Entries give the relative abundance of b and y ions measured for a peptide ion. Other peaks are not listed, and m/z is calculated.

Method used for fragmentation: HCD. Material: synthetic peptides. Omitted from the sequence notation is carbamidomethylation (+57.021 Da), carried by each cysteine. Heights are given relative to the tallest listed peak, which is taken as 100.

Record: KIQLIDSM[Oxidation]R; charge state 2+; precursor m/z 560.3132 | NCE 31
m/z=175.119, I=8 <y1+>
m/z=242.186, I=25 <b2+>
m/z=370.245, I=16 <b3+>
m/z=409.186, I=47 <y3+>
m/z=439.724, I=8 <y7++>
m/z=483.329, I=14 <b4+>
m/z=496.266, I=5 <y8++>
m/z=524.213, I=37 <y4+>
m/z=596.413, I=11 <b5+>
m/z=637.297, I=50 <y5+>
m/z=711.440, I=22 <b6+>
m/z=750.381, I=58 <y6+>
m/z=878.440, I=100 <y7+>
m/z=991.524, I=41 <y8+>

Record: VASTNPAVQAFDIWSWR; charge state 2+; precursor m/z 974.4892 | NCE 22
m/z=171.113, I=6 <b2+>
m/z=175.119, I=20 <y1+>
m/z=258.145, I=6 <b3+>
m/z=359.193, I=5 <b4+>
m/z=361.198, I=19 <y2+>
m/z=448.230, I=68 <y3+>
m/z=473.235, I=90 <b5+>
m/z=570.288, I=12 <b6+>
m/z=634.310, I=77 <y4+>
m/z=641.325, I=26 <b7+>
m/z=738.375, I=48 <y12++>
m/z=740.394, I=66 <b8+>
m/z=747.394, I=24 <y5+>
m/z=795.397, I=19 <y13++>
m/z=845.920, I=10 <y14++>
m/z=862.421, I=40 <y6+>
m/z=868.452, I=30 <b9+>
m/z=889.436, I=23 <y15++>
m/z=924.955, I=7 <y16++>
m/z=939.489, I=23 <b10+>
m/z=1009.489, I=46 <y7+>
m/z=1080.526, I=59 <y8+>
m/z=1086.558, I=14 <b11+>
m/z=1201.585, I=9 <b12+>
m/z=1208.585, I=100 <y9+>
m/z=1307.653, I=24 <y10+>
m/z=1314.669, I=17 <b13+>
m/z=1378.690, I=6 <y11+>
m/z=1475.743, I=85 <y12+>
m/z=1500.748, I=9 <b14+>
m/z=1587.780, I=2 <b15+>
m/z=1589.786, I=7 <y13+>

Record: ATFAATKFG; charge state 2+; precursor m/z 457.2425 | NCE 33
m/z=173.092, I=67 <b2+>
m/z=223.108, I=28 <y2+>
m/z=320.160, I=21 <b3+>
m/z=351.203, I=85 <y3+>
m/z=371.200, I=7 <y7++>
m/z=391.198, I=36 <b4+>
m/z=452.250, I=48 <y4+>
m/z=462.235, I=4 <b5+>
m/z=523.287, I=93 <y5+>
m/z=563.282, I=1 <b6+>
m/z=594.325, I=100 <y6+>
m/z=741.393, I=25 <y7+>
m/z=842.441, I=2 <y8+>

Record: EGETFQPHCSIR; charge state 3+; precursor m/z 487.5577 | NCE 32
m/z=175.119, I=16 <y1+>
m/z=187.071, I=14 <b2+>
m/z=288.203, I=3 <y2+>
m/z=316.114, I=1 <b3+>
m/z=336.666, I=55 <y5++>
m/z=375.235, I=12 <y3+>
m/z=385.192, I=100 <y6++>
m/z=449.222, I=6 <y7++>
m/z=522.756, I=12 <y8++>
m/z=535.266, I=41 <y4+>
m/z=573.280, I=10 <y9++>
m/z=666.312, I=2 <y11++>
m/z=672.325, I=24 <y5+>
m/z=769.377, I=89 <y6+>
m/z=897.436, I=7 <y7+>
m/z=1044.504, I=2 <y8+>

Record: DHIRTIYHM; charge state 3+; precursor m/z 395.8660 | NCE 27
m/z=150.058, I=59 <y1+>
m/z=253.093, I=59 <b2+>
m/z=261.643, I=9 <b4++>
m/z=287.117, I=18 <y2+>
m/z=312.167, I=9 <b5++>
m/z=366.177, I=5 <b3+>
m/z=368.709, I=27 <b6++>
m/z=410.710, I=16 <y6++>
m/z=450.181, I=12 <y3+>
m/z=450.240, I=25 <b7++>
m/z=467.252, I=100 <y7++>
m/z=518.770, I=15 <b8++>
m/z=535.782, I=5 <y8++>
m/z=563.265, I=3 <y4+>
m/z=623.326, I=7 <b5+>
m/z=664.312, I=3 <y5+>
m/z=736.410, I=29 <b6+>
m/z=899.473, I=70 <b7+>

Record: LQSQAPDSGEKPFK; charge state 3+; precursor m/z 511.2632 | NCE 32
m/z=147.113, I=12 <y1+>
m/z=242.150, I=53 <b2+>
m/z=294.181, I=5 <y2+>
m/z=329.182, I=5 <b3+>
m/z=353.200, I=3 <y6++>
m/z=391.234, I=35 <y3+>
m/z=396.716, I=27 <y7++>
m/z=454.230, I=4 <y8++>
m/z=457.241, I=3 <b4+>
m/z=502.756, I=100 <y9++>
m/z=519.329, I=16 <y4+>
m/z=528.278, I=5 <b5+>
m/z=538.275, I=48 <y10++>
m/z=602.304, I=2 <y11++>
m/z=619.804, I=3 <b12++>
m/z=645.820, I=24 <y12++>
m/z=648.372, I=3 <y5+>
m/z=693.338, I=2 <b13++>
m/z=705.393, I=12 <y6+>
m/z=709.849, I=1 <y13++>
m/z=792.425, I=28 <y7+>
m/z=907.452, I=20 <y8+>
m/z=1004.505, I=85 <y9+>
m/z=1075.542, I=26 <y10+>

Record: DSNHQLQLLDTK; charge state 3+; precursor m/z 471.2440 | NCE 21
m/z=147.113, I=3 <y1+>
m/z=203.066, I=10 <b2+>
m/z=238.639, I=3 <y4++>
m/z=248.160, I=46 <y2+>
m/z=291.617, I=3 <b5++>
m/z=295.181, I=9 <y5++>
m/z=348.159, I=27 <b6++>
m/z=359.211, I=5 <y6++>
m/z=363.187, I=20 <y3+>
m/z=412.188, I=57 <b7++>
m/z=415.753, I=3 <y7++>
m/z=454.168, I=3 <b4+>
m/z=468.730, I=22 <b8++>
m/z=476.271, I=59 <y4+>
m/z=525.272, I=4 <b9++>
m/z=548.311, I=4 <y9++>
m/z=582.227, I=18 <b5+>
m/z=582.786, I=5 <b10++>
m/z=589.356, I=100 <y5+>
m/z=605.333, I=24 <y10++>
m/z=648.849, I=5 <y11++>
m/z=695.311, I=27 <b6+>
m/z=717.414, I=25 <y6+>
m/z=823.369, I=22 <b7+>
m/z=936.453, I=5 <b8+>